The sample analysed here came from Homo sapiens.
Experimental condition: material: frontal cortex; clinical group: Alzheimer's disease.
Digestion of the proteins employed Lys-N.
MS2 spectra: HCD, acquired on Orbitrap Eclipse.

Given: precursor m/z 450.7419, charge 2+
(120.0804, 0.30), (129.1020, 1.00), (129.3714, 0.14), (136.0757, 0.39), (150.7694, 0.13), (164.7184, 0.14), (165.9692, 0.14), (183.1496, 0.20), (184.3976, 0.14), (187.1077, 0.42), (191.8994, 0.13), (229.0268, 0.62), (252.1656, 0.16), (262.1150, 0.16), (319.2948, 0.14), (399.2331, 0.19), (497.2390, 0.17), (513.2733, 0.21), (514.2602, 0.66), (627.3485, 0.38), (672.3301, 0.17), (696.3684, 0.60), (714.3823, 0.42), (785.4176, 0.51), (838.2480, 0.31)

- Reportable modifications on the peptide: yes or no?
  None.

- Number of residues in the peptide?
  Length: 9 residues.

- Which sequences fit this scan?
  KGNVDISAP
How sure: firm

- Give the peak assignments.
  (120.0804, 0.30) ?, (129.1020, 1.00) ?, (129.3714, 0.14) ?, (136.0757, 0.39) ?, (150.7694, 0.13) ?, (164.7184, 0.14) ?, (165.9692, 0.14) ?, (183.1496, 0.20) ?, (184.3976, 0.14) ?, (187.1077, 0.42) y2+, (191.8994, 0.13) ?, (229.0268, 0.62) ?, (252.1656, 0.16) ?, (262.1150, 0.16) ?, (319.2948, 0.14) ?, (399.2331, 0.19) b4+, (497.2390, 0.17) b5-NH3+, (513.2733, 0.21) ?, (514.2602, 0.66) b5+, (627.3485, 0.38) b6+, (672.3301, 0.17) ?, (696.3684, 0.60) b7-H2O+, (714.3823, 0.42) b7+, (785.4176, 0.51) b8+, (838.2480, 0.31) ?

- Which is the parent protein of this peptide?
  Neuroblast differentiation-associated protein AHNAK (AHNAK, Q09666), residues 1082 to 1090.